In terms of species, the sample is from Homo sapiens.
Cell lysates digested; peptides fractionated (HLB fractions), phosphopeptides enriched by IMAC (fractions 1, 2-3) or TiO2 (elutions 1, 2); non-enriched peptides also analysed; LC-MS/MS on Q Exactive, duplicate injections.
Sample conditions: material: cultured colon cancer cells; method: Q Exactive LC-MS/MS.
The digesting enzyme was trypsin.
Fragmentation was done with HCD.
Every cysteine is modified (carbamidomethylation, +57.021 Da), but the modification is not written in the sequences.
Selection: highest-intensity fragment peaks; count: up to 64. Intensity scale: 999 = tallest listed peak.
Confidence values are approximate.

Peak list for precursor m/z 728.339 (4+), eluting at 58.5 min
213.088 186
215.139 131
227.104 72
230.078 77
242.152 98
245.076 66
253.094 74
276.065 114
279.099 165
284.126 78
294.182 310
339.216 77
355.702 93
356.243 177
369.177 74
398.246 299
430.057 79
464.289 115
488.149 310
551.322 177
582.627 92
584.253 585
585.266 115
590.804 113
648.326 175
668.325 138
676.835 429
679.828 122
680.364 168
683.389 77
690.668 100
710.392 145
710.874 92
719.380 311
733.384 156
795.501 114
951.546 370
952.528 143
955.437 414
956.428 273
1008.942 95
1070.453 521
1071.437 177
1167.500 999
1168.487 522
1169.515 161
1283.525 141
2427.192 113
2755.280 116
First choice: RAKPEGALQNN[+0.9840]DGLYDPDCDESGLFK, uncertain, 40%; else RAKPEGALQN[+0.9840]NDGLYDPDCDESGLFK, outside chance, 30%; else RAKPEGALQ[+0.9840]NNDGLYDPDCDESGLFK, outside chance, 30%
Too few site-determining ions to place the modification firmly.
From protein: Epithelial cell adhesion molecule (EPCAM, P16422); Position in protein: 81-106; Taxon: Homo sapiens; Precursor neutral mass: 2909.327 Da
Peak assignments, assuming the first:
213.088 186 DP internal
215.139 131 n/a
227.104 72 PE internal
230.078 77 NN[+0.9840] internal
242.152 98 LQ internal
245.076 66 DE internal
253.094 74 n/a
276.065 114 DC internal
279.099 165 YD internal
284.126 78 PEG internal
294.182 310 y2
339.216 77 b3-17
355.702 93 b7^2+
356.243 177 b3
369.177 74 n/a
398.246 299 n/a
430.057 79 n/a
464.289 115 y4
488.149 310 DPDC internal
551.322 177 y5
582.627 92 n/a
584.253 585 y10^2+
585.266 115 n/a
590.804 113 b11^2+
648.326 175 b12^2+
668.325 138 b13-17^2+
676.835 429 b13^2+
679.828 122 n/a
680.364 168 y6
683.389 77 n/a
690.668 100 n/a
710.392 145 b7
710.874 92 n/a
719.380 311 n/a
733.384 156 b14^2+
795.501 114 n/a
951.546 370 b9
952.528 143 n/a
955.437 414 y8
956.428 273 n/a
1008.942 95 n/a
1070.453 521 y9
1071.437 177 n/a
1167.500 999 y10
1168.487 522 n/a
1169.515 161 n/a
1283.525 141 n/a
2427.192 113 n/a
2755.280 116 n/a